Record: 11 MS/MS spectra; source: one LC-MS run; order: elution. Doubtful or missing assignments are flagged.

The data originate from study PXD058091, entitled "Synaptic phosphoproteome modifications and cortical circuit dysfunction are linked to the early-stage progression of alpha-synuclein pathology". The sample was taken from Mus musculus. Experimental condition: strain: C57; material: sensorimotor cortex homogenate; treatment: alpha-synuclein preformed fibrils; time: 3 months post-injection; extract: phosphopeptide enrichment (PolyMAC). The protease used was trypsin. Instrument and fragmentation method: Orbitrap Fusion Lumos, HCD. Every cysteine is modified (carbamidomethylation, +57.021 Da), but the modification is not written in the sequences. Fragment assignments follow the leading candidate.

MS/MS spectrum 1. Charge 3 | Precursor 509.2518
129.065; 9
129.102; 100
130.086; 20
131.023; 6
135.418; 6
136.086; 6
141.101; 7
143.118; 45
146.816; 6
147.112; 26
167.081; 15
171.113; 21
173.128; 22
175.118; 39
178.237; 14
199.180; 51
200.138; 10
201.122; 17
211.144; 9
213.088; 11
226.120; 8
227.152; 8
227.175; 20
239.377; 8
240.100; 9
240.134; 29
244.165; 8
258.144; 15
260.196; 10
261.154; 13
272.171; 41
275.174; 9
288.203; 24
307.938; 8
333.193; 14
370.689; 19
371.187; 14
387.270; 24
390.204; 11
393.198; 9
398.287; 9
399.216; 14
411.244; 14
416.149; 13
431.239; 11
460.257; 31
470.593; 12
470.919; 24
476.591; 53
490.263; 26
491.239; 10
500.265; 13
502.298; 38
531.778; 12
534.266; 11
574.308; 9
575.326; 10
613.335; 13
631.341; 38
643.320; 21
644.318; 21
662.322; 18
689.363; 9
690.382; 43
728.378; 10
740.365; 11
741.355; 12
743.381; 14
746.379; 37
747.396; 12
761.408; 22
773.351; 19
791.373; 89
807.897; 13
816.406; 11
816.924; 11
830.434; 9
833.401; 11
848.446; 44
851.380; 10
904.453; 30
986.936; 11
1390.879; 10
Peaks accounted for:
mz,ion
175.12,y_1
288.20,y_2
387.27,y_3
398.29,b_3
399.22,b_7-H3PO4(2+)
476.59,parent-H3PO4(3+)
502.30,y_4
613.34,y_5-H2O
631.34,y_5
833.40,y_7
Ranked matches:
1) KRLS[+79.9663]QSDEDVIR (0.95)
Precursor mass error: +2.5 ppm
Share of listed intensity explained: 17%

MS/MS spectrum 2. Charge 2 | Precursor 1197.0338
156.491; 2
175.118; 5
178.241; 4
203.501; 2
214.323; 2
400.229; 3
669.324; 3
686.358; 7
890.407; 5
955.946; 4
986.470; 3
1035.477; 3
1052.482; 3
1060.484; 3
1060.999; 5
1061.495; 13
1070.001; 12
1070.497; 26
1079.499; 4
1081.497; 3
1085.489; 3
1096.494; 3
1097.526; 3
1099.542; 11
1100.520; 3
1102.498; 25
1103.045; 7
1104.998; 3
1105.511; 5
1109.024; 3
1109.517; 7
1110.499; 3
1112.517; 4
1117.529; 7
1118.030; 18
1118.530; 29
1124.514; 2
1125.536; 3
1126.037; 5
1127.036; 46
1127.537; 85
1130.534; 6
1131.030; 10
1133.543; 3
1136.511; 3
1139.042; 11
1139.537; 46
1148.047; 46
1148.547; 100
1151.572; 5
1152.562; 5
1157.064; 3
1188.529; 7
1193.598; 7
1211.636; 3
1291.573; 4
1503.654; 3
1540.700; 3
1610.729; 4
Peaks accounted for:
mz,ion
175.12,y_1
669.32,y_5-NH3
686.36,y_5
890.41,b_8
1061.00,b_19-H3PO4(2+)
1085.49,b_10-NH3
1102.50,b_10
1148.05,parent-H3PO4(2+)
1148.55,parent-H3PO4(2+) iso1
1188.53,parent-NH3(2+)
1193.60,y_10-H3PO4
1291.57,y_10
1503.65,y_12
1540.70,b_14
Ranked matches:
1) SASTNCLRPDTSLHS[+79.9663]PERER (0.85)
2) anything else (0.15)
Precursor mass error: -2.5 ppm
Share of listed intensity explained: 34%

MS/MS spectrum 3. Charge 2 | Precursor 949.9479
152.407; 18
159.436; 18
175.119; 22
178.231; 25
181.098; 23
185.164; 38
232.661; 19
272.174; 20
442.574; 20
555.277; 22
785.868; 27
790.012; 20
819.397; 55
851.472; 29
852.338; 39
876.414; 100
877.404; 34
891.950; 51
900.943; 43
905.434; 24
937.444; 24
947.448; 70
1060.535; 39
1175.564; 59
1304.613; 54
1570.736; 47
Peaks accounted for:
mz,ion
175.12,y_1
185.16,a_2
819.40,y_9
876.41,y_10
900.94,parent-H3PO4(2+)
947.45,y_11
1060.54,y_12
1175.56,y_13
1304.61,y_14
Ranked matches:
1) LVS[+79.9663]SKEDLAGPSAGSSSAR (0.45)
2) LVSS[+79.9663]KEDLAGPSAGSSSAR (0.45)

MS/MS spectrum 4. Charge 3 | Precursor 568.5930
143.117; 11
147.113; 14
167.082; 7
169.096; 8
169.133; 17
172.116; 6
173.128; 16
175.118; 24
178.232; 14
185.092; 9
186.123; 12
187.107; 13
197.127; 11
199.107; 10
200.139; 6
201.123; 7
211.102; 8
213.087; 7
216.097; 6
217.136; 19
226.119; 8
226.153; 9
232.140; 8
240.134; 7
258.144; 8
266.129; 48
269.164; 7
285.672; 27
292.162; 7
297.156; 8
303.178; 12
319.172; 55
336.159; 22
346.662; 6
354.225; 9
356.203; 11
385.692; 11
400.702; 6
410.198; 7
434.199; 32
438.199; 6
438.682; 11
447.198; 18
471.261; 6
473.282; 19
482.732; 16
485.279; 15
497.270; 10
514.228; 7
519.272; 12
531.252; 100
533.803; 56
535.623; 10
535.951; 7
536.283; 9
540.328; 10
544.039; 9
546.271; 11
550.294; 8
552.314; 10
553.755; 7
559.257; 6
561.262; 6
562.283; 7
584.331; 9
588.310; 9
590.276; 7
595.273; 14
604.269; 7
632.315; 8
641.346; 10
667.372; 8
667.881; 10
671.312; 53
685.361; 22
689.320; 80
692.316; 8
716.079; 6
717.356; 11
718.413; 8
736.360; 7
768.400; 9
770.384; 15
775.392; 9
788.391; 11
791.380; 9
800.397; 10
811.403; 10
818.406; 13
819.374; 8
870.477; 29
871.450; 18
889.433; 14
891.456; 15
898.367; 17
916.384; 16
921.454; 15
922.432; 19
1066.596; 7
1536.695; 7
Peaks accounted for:
mz,ion
175.12,y_1
232.14,y_2
240.13,int. TVG-H2O
258.14,int. TVG
266.13,y_5(2+)
292.16,b_2
319.17,y_3
336.16,y_7-H2O(2+)
385.69,y_8-H2O(2+)
434.20,y_4
514.23,y_5-NH3
531.25,y_5
588.31,b_5-H3PO4
671.31,y_7-H2O
689.32,y_7
717.36,b_6-H3PO4
770.38,y_8-H2O
788.39,y_8
818.41,b_7-H3PO4
889.43,y_9
898.37,b_7-H2O
916.38,b_7
Ranked matches:
1) YKNS[+79.9663]LETVGTPDSGR (0.99)
Precursor mass error: +0.5 ppm
Share of listed intensity explained: 40%

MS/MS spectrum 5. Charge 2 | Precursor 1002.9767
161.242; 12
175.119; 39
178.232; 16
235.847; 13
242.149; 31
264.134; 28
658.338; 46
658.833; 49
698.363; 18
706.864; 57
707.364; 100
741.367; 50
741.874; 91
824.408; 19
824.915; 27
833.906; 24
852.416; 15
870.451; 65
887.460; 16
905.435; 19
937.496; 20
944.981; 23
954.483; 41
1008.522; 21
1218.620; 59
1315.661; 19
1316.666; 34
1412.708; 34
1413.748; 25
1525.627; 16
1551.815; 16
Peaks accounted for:
mz,ion
175.12,y_1
242.15,b_2
658.34,y_11(2+)
698.36,y_12-NH3(2+)
706.86,y_12(2+)
741.37,y_13-H3PO4(2+)
870.45,y_7
1218.62,y_10
1315.66,y_11
1412.71,y_12
Ranked matches:
1) IQPSS[+79.9663]PPPNHPSNHLFR (0.80)
2) IQPS[+79.9663]SPPPNHPSNHLFR (0.10)

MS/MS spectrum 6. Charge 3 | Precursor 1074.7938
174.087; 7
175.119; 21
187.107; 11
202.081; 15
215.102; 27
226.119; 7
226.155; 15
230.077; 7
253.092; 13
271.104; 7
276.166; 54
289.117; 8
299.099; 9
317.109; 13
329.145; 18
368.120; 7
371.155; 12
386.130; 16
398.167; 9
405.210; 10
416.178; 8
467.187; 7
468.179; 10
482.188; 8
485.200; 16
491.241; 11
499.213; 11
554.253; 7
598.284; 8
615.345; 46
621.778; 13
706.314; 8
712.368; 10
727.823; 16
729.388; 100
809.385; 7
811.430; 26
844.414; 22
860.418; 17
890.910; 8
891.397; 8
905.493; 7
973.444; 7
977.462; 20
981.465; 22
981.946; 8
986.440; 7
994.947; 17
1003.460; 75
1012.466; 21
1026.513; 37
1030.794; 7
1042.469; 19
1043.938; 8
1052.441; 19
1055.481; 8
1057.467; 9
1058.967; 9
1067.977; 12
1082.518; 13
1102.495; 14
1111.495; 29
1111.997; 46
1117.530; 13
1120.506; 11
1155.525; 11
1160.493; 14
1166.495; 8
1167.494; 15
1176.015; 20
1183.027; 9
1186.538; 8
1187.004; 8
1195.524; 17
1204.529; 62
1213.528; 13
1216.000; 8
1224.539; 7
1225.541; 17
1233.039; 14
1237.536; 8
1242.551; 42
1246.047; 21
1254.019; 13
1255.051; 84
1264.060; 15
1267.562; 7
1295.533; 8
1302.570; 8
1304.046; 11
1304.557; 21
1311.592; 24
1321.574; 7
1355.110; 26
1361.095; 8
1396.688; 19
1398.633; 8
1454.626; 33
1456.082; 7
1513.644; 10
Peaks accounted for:
mz,ion
174.09,int. NS-CO
175.12,y_1
187.11,a_2
202.08,int. NS
215.10,b_2
226.12,int. PQ
230.08,int. DN
253.09,int. HD
276.17,y_2
299.10,int. DNS-H2O
317.11,int. DNS
329.15,b_3
398.17,b_4-H2O
405.21,y_3
416.18,b_4
485.20,b_5-H2O
491.24,y_8(2+)
598.28,b_6-H2O
615.35,y_5
621.78,y_10(2+)
712.37,y_6-NH3
727.82,y_12(2+)
729.39,y_6
844.41,y_7
890.91,y_15-H3PO4(2+)
981.47,y_8
1003.46,y_17-H3PO4(2+)
1043.94,y_17-NH3(2+)
1052.44,y_17(2+)
1067.98,y_18-H3PO4(2+)
1082.52,y_9
1111.50,y_19-H3PO4(2+)
1112.00,y_19-H3PO4(2+) iso1
1160.49,y_19(2+)
1176.02,y_20-H3PO4(2+)
1204.53,y_21-H3PO4(2+)
1216.00,y_20-H2O(2+)
1224.54,y_10-H2O
1225.54,y_10-NH3
1242.55,y_10
1255.05,y_22-H3PO4(2+)
1304.05,y_22(2+)
1304.56,y_22(2+) iso1
1311.59,y_23-H3PO4(2+)
1355.11,y_24-H3PO4(2+)
1398.63,y_25-H3PO4(2+)
1454.63,y_12
Ranked matches:
1) VDNSSLTGESEPQTRS[+79.9663]PDCTHDNPLETR (0.90)
2) VDNSSLTGESEPQT[+79.9663]RSPDCTHDNPLETR (0.05)
Precursor mass error: +0.8 ppm
Share of listed intensity explained: 63%

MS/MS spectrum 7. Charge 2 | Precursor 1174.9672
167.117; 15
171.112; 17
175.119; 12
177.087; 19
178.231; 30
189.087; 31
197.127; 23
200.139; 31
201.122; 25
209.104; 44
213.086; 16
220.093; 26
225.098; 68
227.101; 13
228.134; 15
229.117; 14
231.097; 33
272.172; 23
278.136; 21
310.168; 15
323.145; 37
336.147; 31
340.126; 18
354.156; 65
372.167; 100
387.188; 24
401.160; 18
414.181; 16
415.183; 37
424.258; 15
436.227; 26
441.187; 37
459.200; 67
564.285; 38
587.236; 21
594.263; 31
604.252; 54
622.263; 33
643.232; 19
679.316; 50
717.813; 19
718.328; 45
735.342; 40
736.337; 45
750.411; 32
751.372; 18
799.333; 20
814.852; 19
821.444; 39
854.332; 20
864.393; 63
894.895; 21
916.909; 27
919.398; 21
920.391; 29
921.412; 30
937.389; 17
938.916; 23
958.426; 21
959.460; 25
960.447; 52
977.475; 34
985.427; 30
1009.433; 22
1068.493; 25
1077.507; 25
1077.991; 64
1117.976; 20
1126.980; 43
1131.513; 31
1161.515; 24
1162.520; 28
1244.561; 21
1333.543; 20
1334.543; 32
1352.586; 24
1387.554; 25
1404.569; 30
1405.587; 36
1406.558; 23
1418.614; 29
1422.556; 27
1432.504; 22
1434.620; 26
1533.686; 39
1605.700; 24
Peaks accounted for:
mz,ion
177.09,y_2
278.14,y_3
354.16,b_3-H2O
372.17,b_3
441.19,b_4-H2O
459.20,b_4
604.25,b_5-H2O
622.26,b_5
735.34,b_6
919.40,b_8-H3PO4
Ranked matches:
1) FSHSYLS[+79.9663]DS[+79.9663]DTEAKLTETSA (0.30)
2) FSHSYLS[+79.9663]DSDT[+79.9663]EAKLTETSA (0.25)
3) FSHSYLS[+79.9663]DSDTEAKLT[+79.9663]ETSA (0.10)
4) FSHSYLSDS[+79.9663]DT[+79.9663]EAKLTETSA (0.10)
5) anything else (0.25)

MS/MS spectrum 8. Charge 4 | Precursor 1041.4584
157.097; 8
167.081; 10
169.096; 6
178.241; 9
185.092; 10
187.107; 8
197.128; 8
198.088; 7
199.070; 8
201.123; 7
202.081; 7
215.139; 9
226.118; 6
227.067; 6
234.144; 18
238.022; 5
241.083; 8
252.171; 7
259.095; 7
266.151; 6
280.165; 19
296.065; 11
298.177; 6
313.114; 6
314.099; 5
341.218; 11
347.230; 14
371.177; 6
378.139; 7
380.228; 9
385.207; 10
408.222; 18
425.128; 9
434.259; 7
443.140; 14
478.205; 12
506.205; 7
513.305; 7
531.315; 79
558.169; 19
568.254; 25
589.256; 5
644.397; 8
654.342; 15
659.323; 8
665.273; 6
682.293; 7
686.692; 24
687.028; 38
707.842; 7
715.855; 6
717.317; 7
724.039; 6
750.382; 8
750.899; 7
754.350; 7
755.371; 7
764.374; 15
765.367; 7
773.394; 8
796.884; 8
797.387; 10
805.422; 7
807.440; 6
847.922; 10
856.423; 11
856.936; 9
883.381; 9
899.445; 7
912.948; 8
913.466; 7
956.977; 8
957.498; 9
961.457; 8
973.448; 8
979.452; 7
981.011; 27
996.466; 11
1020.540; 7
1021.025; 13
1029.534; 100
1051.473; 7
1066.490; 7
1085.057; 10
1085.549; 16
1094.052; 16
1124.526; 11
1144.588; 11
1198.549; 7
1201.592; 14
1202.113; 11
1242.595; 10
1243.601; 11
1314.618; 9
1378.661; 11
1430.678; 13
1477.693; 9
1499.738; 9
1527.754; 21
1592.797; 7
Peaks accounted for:
mz,ion
157.10,int. PS-CO
167.08,int. PS-H2O
185.09,int. PS
197.13,int. TL-H2O
198.09,b_3-H3PO4
201.12,int. SL
202.08,int. NS
215.14,int. TL
234.14,y_2
280.17,int. LPS-H2O
296.07,b_3
298.18,int. LPS
347.23,y_3
371.18,int. PLC
385.21,int. PSLS
408.22,b_5-H3PO4
434.26,y_4
478.21,a_5
506.21,b_5
513.31,y_5-H2O
531.32,y_5
568.25,b_6-H3PO4
644.40,y_6
654.34,y_17(3+)
682.29,b_7-H3PO4
686.69,y_18(3+)
687.03,y_18(3+) iso1
807.44,y_14(2+)
883.38,b_9-H3PO4
981.01,y_17(2+)
996.47,b_10-H3PO4
1020.54,y_18-H2O(2+)
1021.03,y_18-NH3(2+)
1029.53,y_18(2+)
1085.06,y_19-H2O(2+)
1085.55,y_19-NH3(2+)
1094.05,y_19(2+)
1124.53,b_11-H3PO4
Ranked matches:
1) AGS[+79.9663]PLCNSNLQDS[+79.9663]EEDVEPPSYHLFREDATLPSLSK (0.80)
2) AGS[+79.9663]PLCNS[+79.9663]NLQDSEEDVEPPSYHLFREDATLPSLSK (0.10)

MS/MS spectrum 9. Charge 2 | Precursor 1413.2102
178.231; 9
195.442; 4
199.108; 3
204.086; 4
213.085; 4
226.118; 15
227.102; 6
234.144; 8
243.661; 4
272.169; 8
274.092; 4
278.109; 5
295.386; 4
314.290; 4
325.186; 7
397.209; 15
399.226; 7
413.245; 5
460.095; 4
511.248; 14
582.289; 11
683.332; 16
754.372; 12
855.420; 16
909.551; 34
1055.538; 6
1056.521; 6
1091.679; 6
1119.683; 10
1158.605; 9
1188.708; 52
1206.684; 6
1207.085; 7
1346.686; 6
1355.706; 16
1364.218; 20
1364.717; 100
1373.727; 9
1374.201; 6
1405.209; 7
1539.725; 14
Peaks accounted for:
mz,ion
234.14,y_2
397.21,y_3
413.25,b_4
511.25,y_4
582.29,y_5
683.33,y_6
754.37,y_7
855.42,y_8
909.55,b_8
1055.54,y_10
1119.68,b_10
1188.71,b_11-H3PO4
1207.09,y_22(2+)
1364.22,parent-H3PO4(2+)
1539.73,y_15
Ranked matches:
1) ALLDVLQRPLS[+79.9663]PGNSESLTATANYSK (0.90)
Precursor mass error: +1.8 ppm
Share of listed intensity explained: 48%

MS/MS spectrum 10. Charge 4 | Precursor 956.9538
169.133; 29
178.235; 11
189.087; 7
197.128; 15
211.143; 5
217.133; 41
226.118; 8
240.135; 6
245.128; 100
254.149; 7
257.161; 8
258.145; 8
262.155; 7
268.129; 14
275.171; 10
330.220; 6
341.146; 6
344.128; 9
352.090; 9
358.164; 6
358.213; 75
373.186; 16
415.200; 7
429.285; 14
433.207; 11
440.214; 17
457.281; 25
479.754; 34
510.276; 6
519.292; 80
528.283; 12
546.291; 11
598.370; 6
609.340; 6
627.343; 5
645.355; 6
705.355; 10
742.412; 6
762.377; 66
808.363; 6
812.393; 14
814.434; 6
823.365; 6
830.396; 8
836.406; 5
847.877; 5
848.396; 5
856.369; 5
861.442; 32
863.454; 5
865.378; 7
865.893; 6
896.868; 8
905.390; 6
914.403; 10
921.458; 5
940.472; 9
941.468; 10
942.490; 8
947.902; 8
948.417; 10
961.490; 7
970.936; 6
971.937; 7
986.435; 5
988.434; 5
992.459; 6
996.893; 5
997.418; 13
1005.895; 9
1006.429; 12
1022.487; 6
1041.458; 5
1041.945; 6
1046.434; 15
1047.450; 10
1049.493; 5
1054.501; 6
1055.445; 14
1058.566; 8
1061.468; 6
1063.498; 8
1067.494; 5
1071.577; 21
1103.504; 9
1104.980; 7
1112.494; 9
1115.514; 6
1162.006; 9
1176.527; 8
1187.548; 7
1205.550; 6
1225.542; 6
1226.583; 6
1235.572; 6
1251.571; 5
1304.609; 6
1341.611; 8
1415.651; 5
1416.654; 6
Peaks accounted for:
mz,ion
189.09,b_2
254.15,int. PVG
257.16,y_2-H2O
258.15,a_3
268.13,b_3-H2O
275.17,y_2
341.15,int. GGEP
344.13,int. PMD
352.09,int. PSS[+79.9663]
358.21,int. PFI
373.19,int. PFQ
415.20,b_4-H2O
433.21,b_4
440.21,int. PVGGE
457.28,int. PFIV
479.75,y_9(2+)
519.29,y_4
528.28,b_5-H2O
546.29,b_5
627.34,b_6-H2O
645.36,b_6
705.36,y_6
742.41,b_7
762.38,y_7
861.44,y_8
941.47,y_9-NH3
1071.58,y_10
1176.53,b_11-H2O
1235.57,b_23-H3PO4(2+)
Ranked matches:
1) STPFIVPSS[+79.9663]PTEQGGRKDEPMDMSVIPVGGEPFQK (0.65)
2) STPFIVPS[+79.9663]SPTEQGGRKDEPMDMSVIPVGGEPFQK (0.15)
3) STPFIVPSSPT[+79.9663]EQGGRKDEPMDMSVIPVGGEPFQK (0.05)
4) anything else (0.15)

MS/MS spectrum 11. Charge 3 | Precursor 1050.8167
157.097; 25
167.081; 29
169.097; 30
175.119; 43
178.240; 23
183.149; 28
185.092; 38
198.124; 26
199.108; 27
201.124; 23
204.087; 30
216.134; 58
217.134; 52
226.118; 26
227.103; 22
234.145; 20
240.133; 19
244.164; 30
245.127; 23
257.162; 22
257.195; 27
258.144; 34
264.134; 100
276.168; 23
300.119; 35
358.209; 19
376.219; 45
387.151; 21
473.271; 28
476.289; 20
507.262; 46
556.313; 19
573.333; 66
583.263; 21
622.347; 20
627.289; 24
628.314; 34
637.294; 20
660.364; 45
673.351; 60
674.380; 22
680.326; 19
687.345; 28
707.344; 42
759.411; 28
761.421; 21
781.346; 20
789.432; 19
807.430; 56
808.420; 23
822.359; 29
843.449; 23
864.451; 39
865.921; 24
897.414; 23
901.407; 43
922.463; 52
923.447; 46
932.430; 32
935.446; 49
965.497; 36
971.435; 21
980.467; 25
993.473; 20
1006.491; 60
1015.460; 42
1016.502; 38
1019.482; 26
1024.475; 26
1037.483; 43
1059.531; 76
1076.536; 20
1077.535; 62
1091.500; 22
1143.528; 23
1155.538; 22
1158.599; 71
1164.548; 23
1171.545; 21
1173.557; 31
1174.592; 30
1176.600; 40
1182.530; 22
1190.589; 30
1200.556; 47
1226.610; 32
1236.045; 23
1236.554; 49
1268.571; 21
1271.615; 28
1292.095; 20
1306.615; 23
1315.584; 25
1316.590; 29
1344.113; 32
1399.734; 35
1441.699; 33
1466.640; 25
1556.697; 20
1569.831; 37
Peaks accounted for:
mz,ion
245.13,y_4-H2O(2+)
257.16,y_2-H2O
257.20,b_2
258.14,y_2-NH3
358.21,y_3-H2O
376.22,y_3
473.27,b_4
507.26,y_4
707.34,y_6
822.36,y_7
935.45,y_8
980.47,y_19-H2O(2+)
1006.49,y_9
1059.53,y_10-H2O
1077.54,y_10
1155.54,y_22-NH3(2+)
1173.56,b_23-H3PO4(2+)
1190.59,y_11
1306.62,b_13-H3PO4
Ranked matches:
1) KKSEPSS[+79.9663]PDHGSSAIEQDLAALDAEMTQK (0.45)
2) KKSEPS[+79.9663]SPDHGSSAIEQDLAALDAEMTQK (0.20)
3) KKSEPSSPDHGS[+79.9663]SAIEQDLAALDAEMTQK (0.15)
4) KKSEPSSPDHGSS[+79.9663]AIEQDLAALDAEMTQK (0.10)